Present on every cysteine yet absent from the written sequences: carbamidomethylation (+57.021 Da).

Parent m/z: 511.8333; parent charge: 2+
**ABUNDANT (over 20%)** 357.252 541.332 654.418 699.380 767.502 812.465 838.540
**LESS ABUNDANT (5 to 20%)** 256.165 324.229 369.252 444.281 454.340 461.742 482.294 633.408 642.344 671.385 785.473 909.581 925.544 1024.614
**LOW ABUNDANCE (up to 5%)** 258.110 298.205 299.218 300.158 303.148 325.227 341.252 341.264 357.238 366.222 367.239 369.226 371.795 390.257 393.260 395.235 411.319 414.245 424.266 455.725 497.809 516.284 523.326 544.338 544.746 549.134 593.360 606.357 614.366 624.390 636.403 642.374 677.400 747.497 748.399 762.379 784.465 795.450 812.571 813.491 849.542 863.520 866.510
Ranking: {"LAAILPSPLK": 0.99}
Elemental formula: C49H87N11O12; Calculated mass: 1021.6536 Da; Cleavages seen: 7 of 9; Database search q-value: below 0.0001; Source protein: Biosynthetic peptidoglycan transglycosylase (mtgA, B8GYX9); Protein's organism: Caulobacter vibrioides; Residues the ladder does not order: P8-K10
Peak assignments:
mz,ion
256.165,b3
324.229,int. ILP
341.252,a4
357.252,y3
369.252,b4
444.281,y4
523.326,y5-H2O
541.332,y5
636.403,y6-H2O
654.418,y6
767.502,y7
838.540,y8
909.581,y9

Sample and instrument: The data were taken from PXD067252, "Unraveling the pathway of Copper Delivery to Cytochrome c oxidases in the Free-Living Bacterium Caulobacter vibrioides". The sample comes from Caulobacter vibrioides NA1000. Sample details: strain: NA1000; material: whole cells. Protein digestion was performed with trypsin. Data acquired on timsTOF Pro.